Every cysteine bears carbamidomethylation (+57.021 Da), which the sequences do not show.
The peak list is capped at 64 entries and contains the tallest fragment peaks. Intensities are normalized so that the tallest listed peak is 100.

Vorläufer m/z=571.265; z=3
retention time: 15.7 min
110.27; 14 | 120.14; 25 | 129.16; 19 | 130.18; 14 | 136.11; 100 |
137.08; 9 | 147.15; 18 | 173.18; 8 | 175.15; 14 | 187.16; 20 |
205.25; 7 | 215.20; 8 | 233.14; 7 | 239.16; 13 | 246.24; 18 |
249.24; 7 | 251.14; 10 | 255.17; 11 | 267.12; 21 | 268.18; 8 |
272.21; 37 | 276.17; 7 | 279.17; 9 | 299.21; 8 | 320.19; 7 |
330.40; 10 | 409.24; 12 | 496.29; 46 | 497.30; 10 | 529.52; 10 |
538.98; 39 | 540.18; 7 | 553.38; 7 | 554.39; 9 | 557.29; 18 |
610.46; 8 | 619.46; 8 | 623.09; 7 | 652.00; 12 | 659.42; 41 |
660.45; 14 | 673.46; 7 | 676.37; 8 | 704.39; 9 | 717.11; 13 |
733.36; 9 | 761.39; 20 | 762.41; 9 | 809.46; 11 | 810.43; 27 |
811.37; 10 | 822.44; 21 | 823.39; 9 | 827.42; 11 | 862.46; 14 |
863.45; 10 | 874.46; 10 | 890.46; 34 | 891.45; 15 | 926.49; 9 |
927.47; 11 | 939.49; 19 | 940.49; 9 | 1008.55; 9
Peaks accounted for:
175.15 y1
272.21 y2
409.24 y3
205.25 y3²⁺
496.29 y4
659.42 y5
330.40 y5²⁺
822.44 y6
1008.55 y8
187.16 b3²⁺
557.29 b5
279.17 b5²⁺
704.39 b6
761.39 b7
890.46 b8
255.17 y2-NH3
676.37 a6
120.14 imm. F
136.11 imm. Y
497.30 y4+i
660.45 y5+i
762.41 b7+i
823.39 y6+i
891.45 b8+i
Rank 1: ERSPSFGEYYSHPR (confidence 99%)
PTMs: none; Share of listed intensity explained: 52%; Cleavages seen: 10 of 13; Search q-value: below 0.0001; Taxon: Escherichia coli; Neutral mass: 1710.773 Da; Order not shown by the fragments: E1-S3, P4-S5

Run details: This one is from Escherichia coli. The sample: material: cell pellet; medium: Mueller-Hinton II broth; time: overnight culture. Protease for the digest: trypsin. Which instrument and fragmentation? Orbitrap Fusion Lumos and HCD. Fragment m/z values are accurate only to about 0.5.